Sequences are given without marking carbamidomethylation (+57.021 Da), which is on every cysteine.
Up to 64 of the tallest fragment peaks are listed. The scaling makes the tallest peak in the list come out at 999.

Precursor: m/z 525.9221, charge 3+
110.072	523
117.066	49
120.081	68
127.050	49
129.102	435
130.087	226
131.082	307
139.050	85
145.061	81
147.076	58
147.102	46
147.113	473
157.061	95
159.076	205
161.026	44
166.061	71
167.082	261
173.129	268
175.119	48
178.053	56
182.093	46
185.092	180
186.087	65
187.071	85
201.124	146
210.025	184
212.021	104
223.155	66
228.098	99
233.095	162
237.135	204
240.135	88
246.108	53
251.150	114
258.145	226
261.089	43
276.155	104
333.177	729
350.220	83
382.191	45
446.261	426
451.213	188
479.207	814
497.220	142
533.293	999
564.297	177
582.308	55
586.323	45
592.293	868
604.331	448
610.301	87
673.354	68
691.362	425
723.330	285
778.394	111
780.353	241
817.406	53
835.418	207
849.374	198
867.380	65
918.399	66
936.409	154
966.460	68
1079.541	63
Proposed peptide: EMVHLMGSSASLGEK
Match probability: 0.99
Alternatives: none
Modified residues: none
Formula: C65H110N18O23S2
Monoisotopic mass: 1574.7433 Da
Mass error: +0.8 ppm
Matched intensity: 82%
Cleavages seen: 12 of 14
Organism: Leishmania tarentolae
Neutral mass: 1574.744 Da
Residues whose order the peaks leave open: E1-M2, V3-H4
Ions assigned:
110.072	523 (H immonium)
117.066	49 (GS-CO internal)
120.081	68 (unassigned)
127.050	49 (GS-H2O internal)
129.102	435 (y1-H2O)
130.087	226 (y1-NH3)
131.082	307 (SA-CO internal)
139.050	85 (unassigned)
145.061	81 (GS internal)
147.076	58 (unassigned)
147.102	46 (unassigned)
147.113	473 (y1)
157.061	95 (unassigned)
159.076	205 (SA internal)
161.026	44 (unassigned)
166.061	71 (unassigned)
167.082	261 (unassigned)
173.129	268 (SL-CO internal)
175.119	48 (unassigned)
178.053	56 (unassigned)
182.093	46 (unassigned)
185.092	180 (unassigned)
186.087	65 (unassigned)
187.071	85 (GE internal)
201.124	146 (SL internal)
210.025	184 (unassigned)
212.021	104 (unassigned)
223.155	66 (HL-CO internal)
228.098	99 (SSA-H2O internal)
233.095	162 (a2)
237.135	204 (VH internal)
240.135	88 (unassigned)
246.108	53 (SSA internal)
251.150	114 (HL internal)
258.145	226 (y2-H2O)
261.089	43 (b2)
276.155	104 (y2)
333.177	729 (y3)
350.220	83 (VHL internal)
382.191	45 (HLM internal)
446.261	426 (y4)
451.213	188 (unassigned)
479.207	814 (b4-H2O)
497.220	142 (b4)
533.293	999 (y5)
564.297	177 (unassigned)
582.308	55 (a5)
586.323	45 (y6-H2O)
592.293	868 (b5-H2O)
604.331	448 (y6)
610.301	87 (b5)
673.354	68 (y7-H2O)
691.362	425 (y7)
723.330	285 (b6-H2O)
778.394	111 (y8)
780.353	241 (b7-H2O)
817.406	53 (y9-H2O)
835.418	207 (y9)
849.374	198 (unassigned)
867.380	65 (b8-H2O)
918.399	66 (unassigned)
936.409	154 (unassigned)
966.460	68 (y10)
1079.541	63 (y11)

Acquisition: Species in the dataset: Leishmania tarentolae and Trypanosoma cruzi cruzi. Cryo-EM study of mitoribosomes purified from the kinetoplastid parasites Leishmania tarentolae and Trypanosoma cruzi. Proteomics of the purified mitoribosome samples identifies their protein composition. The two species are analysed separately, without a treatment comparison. Cleaved with trypsin. Instrument | Q Exactive.